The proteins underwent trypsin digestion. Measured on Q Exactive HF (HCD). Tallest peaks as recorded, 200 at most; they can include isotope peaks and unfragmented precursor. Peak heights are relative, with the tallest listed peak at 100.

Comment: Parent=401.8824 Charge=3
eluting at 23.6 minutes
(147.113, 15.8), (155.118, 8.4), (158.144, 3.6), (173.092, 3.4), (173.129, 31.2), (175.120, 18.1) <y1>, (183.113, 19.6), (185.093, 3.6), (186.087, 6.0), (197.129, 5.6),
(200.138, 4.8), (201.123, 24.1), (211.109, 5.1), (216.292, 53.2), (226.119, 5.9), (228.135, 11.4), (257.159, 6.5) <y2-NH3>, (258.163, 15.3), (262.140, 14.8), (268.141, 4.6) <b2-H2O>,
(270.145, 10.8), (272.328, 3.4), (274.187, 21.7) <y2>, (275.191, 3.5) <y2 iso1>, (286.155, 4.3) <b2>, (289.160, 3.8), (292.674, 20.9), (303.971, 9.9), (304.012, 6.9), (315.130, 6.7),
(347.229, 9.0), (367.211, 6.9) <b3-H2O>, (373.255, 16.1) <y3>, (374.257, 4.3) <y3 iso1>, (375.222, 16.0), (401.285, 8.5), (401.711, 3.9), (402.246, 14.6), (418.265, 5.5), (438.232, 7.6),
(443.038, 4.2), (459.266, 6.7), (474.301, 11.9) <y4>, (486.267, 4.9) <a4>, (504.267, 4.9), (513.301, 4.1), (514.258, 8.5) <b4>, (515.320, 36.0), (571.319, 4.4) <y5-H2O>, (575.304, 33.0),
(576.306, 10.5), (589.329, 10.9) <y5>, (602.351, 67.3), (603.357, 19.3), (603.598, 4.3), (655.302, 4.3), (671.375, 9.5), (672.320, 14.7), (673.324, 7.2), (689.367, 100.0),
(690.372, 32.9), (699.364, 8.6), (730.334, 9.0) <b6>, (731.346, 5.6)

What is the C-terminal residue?
That is arginine (R).

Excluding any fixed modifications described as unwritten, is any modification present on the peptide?
No modifications to list.

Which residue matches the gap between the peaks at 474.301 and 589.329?
Here the gap is 115.028, a match for aspartate (D) with its residue mass of 115.027.

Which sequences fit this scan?
ERVETDTVVR, confident, 99%